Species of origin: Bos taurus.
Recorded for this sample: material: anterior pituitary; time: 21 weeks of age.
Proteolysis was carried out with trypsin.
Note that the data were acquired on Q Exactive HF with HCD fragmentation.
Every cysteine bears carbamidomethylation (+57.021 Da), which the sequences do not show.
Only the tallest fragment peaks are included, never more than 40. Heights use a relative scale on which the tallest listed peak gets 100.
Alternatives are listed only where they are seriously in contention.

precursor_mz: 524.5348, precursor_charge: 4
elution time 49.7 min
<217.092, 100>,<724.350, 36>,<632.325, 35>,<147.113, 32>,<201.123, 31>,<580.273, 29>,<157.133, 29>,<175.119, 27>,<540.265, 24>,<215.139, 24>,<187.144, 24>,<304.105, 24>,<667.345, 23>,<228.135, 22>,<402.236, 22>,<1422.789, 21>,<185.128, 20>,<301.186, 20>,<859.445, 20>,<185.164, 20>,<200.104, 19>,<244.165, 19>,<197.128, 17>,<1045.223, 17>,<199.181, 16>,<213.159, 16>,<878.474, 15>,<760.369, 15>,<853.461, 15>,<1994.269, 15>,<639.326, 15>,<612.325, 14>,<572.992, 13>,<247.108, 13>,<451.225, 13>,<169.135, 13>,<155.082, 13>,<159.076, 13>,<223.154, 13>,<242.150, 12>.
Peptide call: VFRDNVQLAAQTLVHNGGR
Estimated confidence: fairly high
Formula: C90H147N31O27
Theoretical neutral mass: 2094.1083 Da
Backbone bonds with an ion: 6 of 18
Protein: NEDD8 ultimate buster 1 (NUB1, Q8MJ87)
Location: 120-138
Order taken from the database: V1-N5, V6-Q7, L8-Q11, T12-L13, H15-G18
Fragment annotation: 175.12 y(1); 540.27 y(5); 632.33 b(5); 639.33 y(6); 853.46 y(8); 859.45 b(7)